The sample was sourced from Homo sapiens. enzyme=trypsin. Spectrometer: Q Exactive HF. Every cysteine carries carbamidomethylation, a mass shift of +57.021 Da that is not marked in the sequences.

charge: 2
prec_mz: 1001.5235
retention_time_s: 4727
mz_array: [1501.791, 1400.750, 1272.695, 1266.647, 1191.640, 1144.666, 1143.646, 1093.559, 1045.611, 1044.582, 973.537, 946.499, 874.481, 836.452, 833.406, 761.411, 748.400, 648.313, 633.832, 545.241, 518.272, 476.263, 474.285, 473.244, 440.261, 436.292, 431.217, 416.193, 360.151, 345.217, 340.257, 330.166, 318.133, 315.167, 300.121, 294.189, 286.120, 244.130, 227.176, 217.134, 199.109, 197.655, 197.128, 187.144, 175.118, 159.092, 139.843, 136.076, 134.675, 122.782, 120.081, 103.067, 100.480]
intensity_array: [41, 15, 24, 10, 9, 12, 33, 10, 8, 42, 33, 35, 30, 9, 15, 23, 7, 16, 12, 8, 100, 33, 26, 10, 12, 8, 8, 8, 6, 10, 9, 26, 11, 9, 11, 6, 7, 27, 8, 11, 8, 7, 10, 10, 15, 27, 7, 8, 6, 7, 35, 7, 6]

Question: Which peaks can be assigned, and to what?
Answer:
y1 175.118
y4 476.263
y6 648.313
y8 874.481
y9 973.537
y10 1044.582
y11 1143.646
y12 1272.695
y13 1400.750
y14 1501.791
b3 244.130
b4 315.167
internal LL 227.176
internal WTQ 416.193
immonium W 159.092

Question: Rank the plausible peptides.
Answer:
#1 SGVAWTQEVAVLLGDMAVR [almost certain, 99%]